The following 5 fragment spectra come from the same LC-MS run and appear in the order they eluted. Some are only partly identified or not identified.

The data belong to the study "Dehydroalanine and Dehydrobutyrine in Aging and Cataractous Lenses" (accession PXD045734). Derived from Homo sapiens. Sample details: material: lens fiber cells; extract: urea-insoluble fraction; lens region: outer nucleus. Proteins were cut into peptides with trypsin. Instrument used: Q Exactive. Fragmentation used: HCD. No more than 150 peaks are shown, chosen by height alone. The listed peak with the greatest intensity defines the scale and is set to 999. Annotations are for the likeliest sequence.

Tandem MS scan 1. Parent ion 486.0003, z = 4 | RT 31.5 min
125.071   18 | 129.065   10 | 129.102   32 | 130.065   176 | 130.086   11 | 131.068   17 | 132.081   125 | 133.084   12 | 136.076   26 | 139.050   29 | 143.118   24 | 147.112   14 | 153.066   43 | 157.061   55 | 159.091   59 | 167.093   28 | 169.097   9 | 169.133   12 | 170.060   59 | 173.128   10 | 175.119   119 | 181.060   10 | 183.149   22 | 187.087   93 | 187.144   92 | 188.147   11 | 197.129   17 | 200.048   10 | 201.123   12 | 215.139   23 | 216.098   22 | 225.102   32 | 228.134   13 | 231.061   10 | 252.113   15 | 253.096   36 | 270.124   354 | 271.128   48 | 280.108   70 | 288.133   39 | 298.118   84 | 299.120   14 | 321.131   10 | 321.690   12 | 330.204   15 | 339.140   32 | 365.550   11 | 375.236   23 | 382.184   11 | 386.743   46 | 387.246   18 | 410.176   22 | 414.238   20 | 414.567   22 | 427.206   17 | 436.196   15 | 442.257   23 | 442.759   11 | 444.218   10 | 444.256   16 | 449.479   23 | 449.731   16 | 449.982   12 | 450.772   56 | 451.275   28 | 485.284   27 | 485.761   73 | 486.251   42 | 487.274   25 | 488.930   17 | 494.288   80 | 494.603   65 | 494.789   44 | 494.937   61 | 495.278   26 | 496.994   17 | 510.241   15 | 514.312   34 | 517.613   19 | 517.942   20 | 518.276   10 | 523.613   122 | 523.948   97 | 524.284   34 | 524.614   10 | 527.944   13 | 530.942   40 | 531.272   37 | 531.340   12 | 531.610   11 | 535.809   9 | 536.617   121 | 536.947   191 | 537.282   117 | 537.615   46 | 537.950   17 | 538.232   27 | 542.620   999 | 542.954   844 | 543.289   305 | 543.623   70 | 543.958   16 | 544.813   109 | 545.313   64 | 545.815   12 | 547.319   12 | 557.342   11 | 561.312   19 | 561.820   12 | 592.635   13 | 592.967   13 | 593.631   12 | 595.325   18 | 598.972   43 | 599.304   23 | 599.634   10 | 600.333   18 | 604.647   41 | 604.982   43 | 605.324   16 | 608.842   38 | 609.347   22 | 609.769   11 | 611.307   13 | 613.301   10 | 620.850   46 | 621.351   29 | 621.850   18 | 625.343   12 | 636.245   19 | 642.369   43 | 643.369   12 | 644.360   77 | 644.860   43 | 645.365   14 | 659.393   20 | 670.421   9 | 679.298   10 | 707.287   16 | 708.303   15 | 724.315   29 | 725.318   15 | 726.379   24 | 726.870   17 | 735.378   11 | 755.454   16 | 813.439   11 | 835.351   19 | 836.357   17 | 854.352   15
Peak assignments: 175.119 is y1 +R, 531.340 is y4 +SIR, 659.393 is y5 +Q, 330.204 is y5++, 386.743 is y6++ +I, 450.772 is y7++ +Q, 494.288 is y8++ +S, 544.813 is y9++ +T, 608.842 is y10++ +Q, 644.360 is y11++ +A, 494.603 is y12+++ +H[Carbamidomethyl], 523.613 is y13+++ +S, 542.620 is y14+++ +G, 604.647 is y15+++ +W, 514.312 is y4-NH3, 642.369 is y5-NH3, 321.690 is y5-NH3++, 755.454 is y6-NH3, 442.257 is y7-NH3++, 535.809 is y9-H2O++, 600.333 is y10-NH3++, 298.118 is b2-H2O, 707.287 is b6-H2O, 835.351 is b7-H2O, 288.133 is a2, 173.128 is internal-SI-CO, 201.123 is internal-SI, 216.098 is internal-SQ, 321.131 is internal-GSH[Carbamidomethyl]-H2O, 339.140 is internal-GSH[Carbamidomethyl], 410.176 is internal-GSH[Carbamidomethyl]A, 485.284 is internal-QSIR, 159.091 is immonium W, 299.120 is b2-H2O M+1, 387.246 is y6++ M+1, 442.759 is y7-NH3++ M+1, 451.275 is y7++ M+1, 494.789 is y8++ M+1, 494.937 is y12+++ M+1, 523.948 is y13+++ M+1, 524.284 is y13+++ M+2, 524.614 is y13+++ M+3, 542.954 is y14+++ M+1, 543.289 is y14+++ M+2, 543.623 is y14+++ M+3, 545.313 is y9++ M+1, 545.815 is y9++ M+2, 604.982 is y15+++ M+1, 609.347 is y10++ M+1, 643.369 is y5-NH3 M+1, 644.860 is y11++ M+1, 645.365 is y11++ M+2, 836.357 is b7-H2O M+1
Possible identities:
#1 EWGSH[Carbamidomethyl]AQTSQIQSIRR (confidence 60%)
#2 [Carbamidomethyl]-EWGSHAQTSQIQSIRR (confidence 10%)
The doubt is over which residue is modified.
Observed mass: 1939.972 Da

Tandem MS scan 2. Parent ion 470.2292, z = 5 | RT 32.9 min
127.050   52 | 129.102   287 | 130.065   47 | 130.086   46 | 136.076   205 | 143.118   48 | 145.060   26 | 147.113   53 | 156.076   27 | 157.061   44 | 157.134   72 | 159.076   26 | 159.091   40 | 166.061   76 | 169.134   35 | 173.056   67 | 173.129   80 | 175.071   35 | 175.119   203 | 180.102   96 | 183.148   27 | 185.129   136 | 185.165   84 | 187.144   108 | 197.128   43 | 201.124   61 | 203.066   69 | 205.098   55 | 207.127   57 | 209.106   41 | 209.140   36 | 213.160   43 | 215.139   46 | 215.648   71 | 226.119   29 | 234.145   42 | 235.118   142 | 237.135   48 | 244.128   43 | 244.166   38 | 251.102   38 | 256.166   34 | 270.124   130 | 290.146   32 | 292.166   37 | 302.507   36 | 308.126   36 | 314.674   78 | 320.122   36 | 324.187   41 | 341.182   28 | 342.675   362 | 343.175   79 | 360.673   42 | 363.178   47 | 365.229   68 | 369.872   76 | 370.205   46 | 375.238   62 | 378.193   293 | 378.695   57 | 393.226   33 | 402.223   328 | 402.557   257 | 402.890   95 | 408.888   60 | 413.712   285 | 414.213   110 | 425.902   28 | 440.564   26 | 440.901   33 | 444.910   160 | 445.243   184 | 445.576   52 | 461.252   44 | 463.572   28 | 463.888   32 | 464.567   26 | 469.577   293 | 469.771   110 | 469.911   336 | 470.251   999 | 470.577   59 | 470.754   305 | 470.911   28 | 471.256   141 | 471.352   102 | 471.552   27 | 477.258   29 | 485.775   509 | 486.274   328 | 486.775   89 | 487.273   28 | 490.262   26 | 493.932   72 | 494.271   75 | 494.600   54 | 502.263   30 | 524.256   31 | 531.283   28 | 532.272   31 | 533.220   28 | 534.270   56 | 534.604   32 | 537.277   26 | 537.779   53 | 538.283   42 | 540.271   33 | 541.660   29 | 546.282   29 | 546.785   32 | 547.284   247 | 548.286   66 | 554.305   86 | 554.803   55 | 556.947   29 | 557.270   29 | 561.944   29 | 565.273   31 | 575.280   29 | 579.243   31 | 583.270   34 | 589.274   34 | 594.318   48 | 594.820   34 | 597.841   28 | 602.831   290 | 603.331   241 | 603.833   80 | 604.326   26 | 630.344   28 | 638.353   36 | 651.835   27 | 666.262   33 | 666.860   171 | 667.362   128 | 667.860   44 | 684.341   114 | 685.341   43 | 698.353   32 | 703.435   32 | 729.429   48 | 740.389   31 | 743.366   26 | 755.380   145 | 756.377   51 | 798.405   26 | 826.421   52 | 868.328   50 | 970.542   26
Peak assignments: 175.119 is y1 +R, 215.648 is y3++ +VR, 970.542 is y8, 485.775 is y8++, 324.187 is y8+++, 554.305 is y9++ +H, 369.872 is y9+++, 602.831 is y10++ +P, 402.223 is y10+++, 638.353 is y11++ +A, 425.902 is y11+++, 666.860 is y12++ +G, 444.910 is y12+++, 740.389 is y13++ +F, 493.932 is y13+++, 532.272 is y14+++ +D, 173.056 is b2 +GD, 579.243 is b5 +YKD, 868.328 is b8 +SSD, 477.258 is y8-NH3++, 594.318 is y10-NH3++, 145.060 is a2, 308.126 is a3, 226.119 is internal-GAP, 320.122 is internal-DFG, 363.178 is internal-HPQ, 136.076 is immonium Y, 370.205 is y9+++ M+1, 402.557 is y10+++ M+1, 402.890 is y10+++ M+2, 445.243 is y12+++ M+1, 445.576 is y12+++ M+2, 486.274 is y8++ M+1, 486.775 is y8++ M+2, 487.273 is y8++ M+3, 494.271 is y13+++ M+1, 554.803 is y9++ M+1, 594.820 is y10-NH3++ M+1, 603.331 is y10++ M+1, 603.833 is y10++ M+2, 667.362 is y12++ M+1, 667.860 is y12++ M+2
Possible identities:
#1 GDYKDSSDFGAPHPQVQ[Deamidated]SVRR (confidence 55%)
#2 GDYKDSSDFGAPHPQ[Deamidated]VQSVRR (confidence 40%)
The doubt is over which residue is modified.
Protein: Beta-crystallin B2 (CRYBB2, P43320) | Position in protein: 169-189 | Taxon: Homo sapiens | Observed mass: 2346.110 Da

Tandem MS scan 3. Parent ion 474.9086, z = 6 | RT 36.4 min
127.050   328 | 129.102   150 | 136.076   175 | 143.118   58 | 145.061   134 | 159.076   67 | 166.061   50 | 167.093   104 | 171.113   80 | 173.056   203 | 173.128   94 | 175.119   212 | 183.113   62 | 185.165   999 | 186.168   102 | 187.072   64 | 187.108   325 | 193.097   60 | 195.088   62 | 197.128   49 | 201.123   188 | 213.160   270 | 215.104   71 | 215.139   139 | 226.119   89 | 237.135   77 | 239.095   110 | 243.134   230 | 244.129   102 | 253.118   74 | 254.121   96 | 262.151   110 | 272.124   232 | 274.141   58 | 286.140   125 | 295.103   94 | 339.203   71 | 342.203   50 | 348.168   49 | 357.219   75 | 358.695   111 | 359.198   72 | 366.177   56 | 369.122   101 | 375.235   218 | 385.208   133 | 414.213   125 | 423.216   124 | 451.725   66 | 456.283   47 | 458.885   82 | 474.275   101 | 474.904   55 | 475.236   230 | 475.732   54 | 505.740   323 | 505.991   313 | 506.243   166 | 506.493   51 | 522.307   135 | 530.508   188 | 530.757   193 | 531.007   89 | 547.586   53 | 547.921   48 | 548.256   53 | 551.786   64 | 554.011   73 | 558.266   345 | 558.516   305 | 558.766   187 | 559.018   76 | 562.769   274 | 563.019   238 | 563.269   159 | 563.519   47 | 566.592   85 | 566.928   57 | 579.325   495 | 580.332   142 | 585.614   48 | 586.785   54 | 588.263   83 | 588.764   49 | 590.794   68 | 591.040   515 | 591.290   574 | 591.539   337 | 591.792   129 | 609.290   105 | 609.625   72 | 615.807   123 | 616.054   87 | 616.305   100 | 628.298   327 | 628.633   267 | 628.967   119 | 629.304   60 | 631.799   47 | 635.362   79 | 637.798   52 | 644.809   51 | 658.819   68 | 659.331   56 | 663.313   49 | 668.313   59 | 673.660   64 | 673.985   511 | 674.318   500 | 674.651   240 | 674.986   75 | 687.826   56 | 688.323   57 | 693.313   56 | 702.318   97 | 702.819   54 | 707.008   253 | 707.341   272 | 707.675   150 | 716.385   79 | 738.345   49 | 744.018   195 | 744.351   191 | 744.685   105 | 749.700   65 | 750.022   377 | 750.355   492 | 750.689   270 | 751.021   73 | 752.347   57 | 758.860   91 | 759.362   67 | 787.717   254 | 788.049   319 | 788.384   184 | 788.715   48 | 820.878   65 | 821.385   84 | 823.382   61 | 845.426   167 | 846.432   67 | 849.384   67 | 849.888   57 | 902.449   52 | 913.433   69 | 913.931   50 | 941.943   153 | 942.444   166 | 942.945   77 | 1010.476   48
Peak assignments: nothing assigned
Possible identities: unknown
Observed mass: 2843.408 Da

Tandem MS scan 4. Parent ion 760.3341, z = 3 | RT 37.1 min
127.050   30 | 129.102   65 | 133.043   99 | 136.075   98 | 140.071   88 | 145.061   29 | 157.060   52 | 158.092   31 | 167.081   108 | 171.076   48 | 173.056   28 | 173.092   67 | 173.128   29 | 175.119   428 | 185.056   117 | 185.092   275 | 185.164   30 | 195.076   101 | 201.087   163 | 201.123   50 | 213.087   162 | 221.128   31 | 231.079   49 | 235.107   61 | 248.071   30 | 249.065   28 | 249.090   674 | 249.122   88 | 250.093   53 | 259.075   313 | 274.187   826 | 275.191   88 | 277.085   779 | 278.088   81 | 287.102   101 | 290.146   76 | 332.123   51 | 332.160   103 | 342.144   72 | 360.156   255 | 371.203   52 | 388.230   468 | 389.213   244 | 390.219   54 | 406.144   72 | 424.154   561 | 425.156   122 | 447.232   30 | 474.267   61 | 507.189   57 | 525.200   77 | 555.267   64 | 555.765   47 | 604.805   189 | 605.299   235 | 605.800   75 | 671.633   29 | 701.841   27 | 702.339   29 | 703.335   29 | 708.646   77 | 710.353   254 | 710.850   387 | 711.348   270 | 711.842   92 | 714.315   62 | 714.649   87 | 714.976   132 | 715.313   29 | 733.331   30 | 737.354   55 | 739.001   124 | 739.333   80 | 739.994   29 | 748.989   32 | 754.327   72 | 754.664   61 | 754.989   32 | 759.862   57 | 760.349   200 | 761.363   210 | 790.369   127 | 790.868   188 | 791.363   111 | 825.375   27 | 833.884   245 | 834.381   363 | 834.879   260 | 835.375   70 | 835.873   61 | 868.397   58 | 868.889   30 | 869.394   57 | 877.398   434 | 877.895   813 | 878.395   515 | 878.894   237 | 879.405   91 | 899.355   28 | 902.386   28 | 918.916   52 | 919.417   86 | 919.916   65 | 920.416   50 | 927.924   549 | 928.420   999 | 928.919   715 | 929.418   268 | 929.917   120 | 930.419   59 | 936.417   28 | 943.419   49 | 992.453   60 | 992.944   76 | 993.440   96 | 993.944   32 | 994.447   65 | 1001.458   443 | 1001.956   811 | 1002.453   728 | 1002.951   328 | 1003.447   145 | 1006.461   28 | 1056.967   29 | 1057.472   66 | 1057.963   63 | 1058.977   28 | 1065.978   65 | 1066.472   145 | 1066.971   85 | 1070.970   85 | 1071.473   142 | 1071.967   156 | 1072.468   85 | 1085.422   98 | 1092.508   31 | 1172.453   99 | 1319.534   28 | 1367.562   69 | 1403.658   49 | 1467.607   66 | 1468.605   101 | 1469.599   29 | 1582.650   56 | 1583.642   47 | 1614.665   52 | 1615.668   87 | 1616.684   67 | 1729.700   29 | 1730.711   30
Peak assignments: 175.119 is y1 +R, 274.187 is y2 +V, 388.230 is y3 +N, 737.354 is y6 +SFD, 447.232 is y7++ +R, 555.267 is y9++ +SE, 604.805 is y10++ +V, 710.850 is y12++ +PN[Deamidated], 790.868 is y13++ +C[Carbamidomethyl], 834.381 is y14++ +S, 877.895 is y15++ +S, 928.420 is y16++ +T, 1001.956 is y17++ +F, 1066.472 is y18++ +E, 277.085 is b2 +M[Oxidation]E, 424.154 is b3 +F, 525.200 is b4 +T, 158.092 is y1-NH3, 371.203 is y3-NH3, 1092.508 is y9-NH3, 1403.658 is y12-NH3, 701.841 is y12-H2O++, 702.339 is y12-NH3++, 825.375 is y14-H2O++, 919.417 is y16-H2O++, 1057.472 is y18-H2O++, 213.087 is b2-CH4SO, 259.075 is b2-H2O, 360.156 is b3-CH4SO, 406.144 is b3-H2O, 507.189 is b4-H2O, 249.090 is a2, 739.001 is p-CH4SO+++, 754.327 is p-H2O+++, 221.128 is internal-FT-CO, 235.107 is internal-SF, 248.071 is internal-SC[Carbamidomethyl], 249.122 is internal-FT, 133.043 is immonium C(cam), 250.093 is a2 M+1, 275.191 is y2 M+1, 278.088 is b2 M+1, 425.156 is b3 M+1, 555.765 is y9++ M+1, 711.348 is y12++ M+1, 739.333 is p-CH4SO+++ M+1, 754.664 is p-H2O+++ M+1, 791.363 is y13++ M+1, 834.879 is y14++ M+1, 835.375 is y14++ M+2, 835.873 is y14++ M+3, 878.395 is y15++ M+1, 878.894 is y15++ M+2, 919.916 is y16-H2O++ M+1, 920.416 is y16-H2O++ M+2, 928.919 is y16++ M+1, 929.418 is y16++ M+2, 929.917 is y16++ M+3, 1002.453 is y17++ M+1, 1002.951 is y17++ M+2, 1003.447 is y17++ M+3, 1066.971 is y18++ M+1
Possible identities:
#1 M[Oxidation]EFTSSC[Carbamidomethyl]PN[Deamidated]VSERSFDNVR (confidence 80%)
#2 M[Oxidation]EFTSSC[Carbamidomethyl]PNVSERSFDNVR with an M+1 precursor (confidence 15%)
Either deamidation, or the instrument picked a heavier isotope.
Protein: Beta-crystallin A3 (CRYBA1, P05813) | Position in protein: 46-64 | Taxon: Homo sapiens | Observed mass: 2277.980 Da

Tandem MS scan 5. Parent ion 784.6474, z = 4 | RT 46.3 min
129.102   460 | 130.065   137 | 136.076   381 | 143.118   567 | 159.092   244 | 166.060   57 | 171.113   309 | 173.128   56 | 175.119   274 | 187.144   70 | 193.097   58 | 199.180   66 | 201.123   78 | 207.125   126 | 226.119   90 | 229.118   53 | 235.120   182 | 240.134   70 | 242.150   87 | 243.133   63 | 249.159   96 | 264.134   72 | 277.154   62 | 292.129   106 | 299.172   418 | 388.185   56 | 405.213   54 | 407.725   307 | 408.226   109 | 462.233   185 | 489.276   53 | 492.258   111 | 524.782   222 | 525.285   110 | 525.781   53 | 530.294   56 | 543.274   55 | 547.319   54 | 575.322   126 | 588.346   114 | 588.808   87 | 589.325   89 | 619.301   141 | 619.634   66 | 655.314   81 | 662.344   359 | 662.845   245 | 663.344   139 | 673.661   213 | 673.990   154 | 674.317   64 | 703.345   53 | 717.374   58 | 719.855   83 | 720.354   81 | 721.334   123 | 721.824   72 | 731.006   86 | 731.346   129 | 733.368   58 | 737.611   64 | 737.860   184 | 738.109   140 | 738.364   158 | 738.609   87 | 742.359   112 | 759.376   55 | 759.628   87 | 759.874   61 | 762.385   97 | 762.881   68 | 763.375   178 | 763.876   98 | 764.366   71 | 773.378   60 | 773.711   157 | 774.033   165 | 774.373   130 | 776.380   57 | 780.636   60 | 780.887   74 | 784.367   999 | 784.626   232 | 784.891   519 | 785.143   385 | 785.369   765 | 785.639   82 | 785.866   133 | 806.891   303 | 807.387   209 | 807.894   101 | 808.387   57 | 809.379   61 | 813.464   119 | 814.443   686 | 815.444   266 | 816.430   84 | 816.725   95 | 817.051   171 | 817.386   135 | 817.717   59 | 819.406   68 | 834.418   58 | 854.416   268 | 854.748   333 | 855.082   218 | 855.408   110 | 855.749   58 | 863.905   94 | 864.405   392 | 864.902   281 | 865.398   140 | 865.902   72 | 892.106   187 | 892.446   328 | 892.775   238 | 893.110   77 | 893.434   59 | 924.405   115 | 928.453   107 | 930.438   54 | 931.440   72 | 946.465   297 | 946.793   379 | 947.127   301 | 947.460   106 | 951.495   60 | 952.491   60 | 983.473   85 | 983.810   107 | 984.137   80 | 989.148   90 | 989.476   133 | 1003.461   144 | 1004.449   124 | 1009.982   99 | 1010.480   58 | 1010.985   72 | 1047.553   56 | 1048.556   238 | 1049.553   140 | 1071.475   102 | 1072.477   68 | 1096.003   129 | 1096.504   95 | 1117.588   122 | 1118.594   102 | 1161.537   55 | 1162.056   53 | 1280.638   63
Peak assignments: 175.119 is y1 +R, 489.276 is y4 +QSV, 588.346 is y5 +V, 814.443 is y7 +PQ[Deamidated], 407.725 is y7++, 951.495 is y8 +H, 1048.556 is y9 +P, 524.782 is y9++, 588.808 is y11++ +GA, 662.344 is y12++ +F, 719.855 is y13++ +D, 763.375 is y14++ +S, 806.891 is y15++ +S, 864.405 is y16++ +D, 928.453 is y17++ +K, 619.301 is y17+++, 1009.982 is y18++ +Y, 673.661 is y18+++, 1096.003 is y20++ +GD, 731.006 is y20+++, 773.711 is y21+++ +K, 816.725 is y22+++ +E, 854.416 is y23+++ +L, 892.106 is y24+++ +L, 946.465 is y25+++ +Y, 989.148 is y26+++ +Q, 171.113 is b2 +GL, 299.172 is b3 +Q, 462.233 is b4 +Y, 575.322 is b5 +L, 1117.588 is b10, 1280.638 is b11 +Y, 762.385 is b13++ +KD, 1161.537 is b21++, 143.118 is a2, 201.123 is internal-Q[Deamidated]V-CO, 207.125 is internal-PH-CO, 226.119 is internal-GAP, 229.118 is internal-Q[Deamidated]V, 235.120 is internal-PH, 242.150 is internal-LQ, 243.133 is internal-LE, 249.159 is internal-YL-CO, 264.134 is internal-QY-CO, 277.154 is internal-YL, 292.129 is internal-QY, 405.213 is internal-LQY, 136.076 is immonium Y, 408.226 is y7++ M+1, 525.285 is y9++ M+1, 619.634 is y17+++ M+1, 662.845 is y12++ M+1, 663.344 is y12++ M+2, 673.990 is y18+++ M+1, 720.354 is y13++ M+1, 731.346 is y20+++ M+1, 762.881 is b13++ M+1, 763.876 is y14++ M+1, 807.387 is y15++ M+1, 807.894 is y15++ M+2, 815.444 is y7 M+1, 854.748 is y23+++ M+1, 855.082 is y23+++ M+2, 864.902 is y16++ M+1, 865.398 is y16++ M+2, 865.902 is y16++ M+3, 892.446 is y24+++ M+1, 892.775 is y24+++ M+2, 893.110 is y24+++ M+3, 946.793 is y25+++ M+1, 947.127 is y25+++ M+2, 947.460 is y25+++ M+3, 952.491 is y8 M+1, 989.476 is y26+++ M+1, 1010.480 is y18++ M+1, 1010.985 is y18++ M+2, 1049.553 is y9 M+1, 1096.504 is y20++ M+1, 1118.594 is b10 M+1
Possible identities:
#1 GLQYLLEKGDYKDSSDFGAPHPQ[Deamidated]VQSVR (confidence 95%)
Protein: Beta-crystallin B2 (CRYBB2, P43320) | Position in protein: 161-188 | Taxon: Homo sapiens | Observed mass: 3134.560 Da | Residues the ladder does not order: G1-L2, G9-D10, G18-A19, P22-Q23, Q25-V27